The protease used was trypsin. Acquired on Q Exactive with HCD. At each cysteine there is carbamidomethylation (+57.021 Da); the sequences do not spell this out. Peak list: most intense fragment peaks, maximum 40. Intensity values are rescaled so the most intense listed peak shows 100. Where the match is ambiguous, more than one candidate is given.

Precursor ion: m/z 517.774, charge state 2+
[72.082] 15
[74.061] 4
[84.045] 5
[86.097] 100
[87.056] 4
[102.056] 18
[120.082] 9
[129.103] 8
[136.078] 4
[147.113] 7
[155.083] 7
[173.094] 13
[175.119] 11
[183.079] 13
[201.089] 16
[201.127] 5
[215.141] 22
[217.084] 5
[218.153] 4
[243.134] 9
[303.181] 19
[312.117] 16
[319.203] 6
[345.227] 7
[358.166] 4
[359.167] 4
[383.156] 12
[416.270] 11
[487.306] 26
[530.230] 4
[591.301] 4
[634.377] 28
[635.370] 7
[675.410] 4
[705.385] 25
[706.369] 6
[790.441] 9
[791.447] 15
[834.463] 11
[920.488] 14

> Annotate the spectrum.
175.119 y1 +R, 303.181 y3 +GA, 416.270 y4 +I, 487.306 y5 +A, 634.377 y6 +F, 834.463 y8 +EA, 201.089 b2 +EA, 183.079 b2-H2O, 312.117 b3-H2O, 383.156 b4-H2O, 530.230 b5-H2O, 102.056 a1, 173.094 a2, 84.045 imm E-H2O, 86.097 imm L/I, 120.082 imm F

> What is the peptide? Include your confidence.
EAEAFAIGAR (prob. 0.99)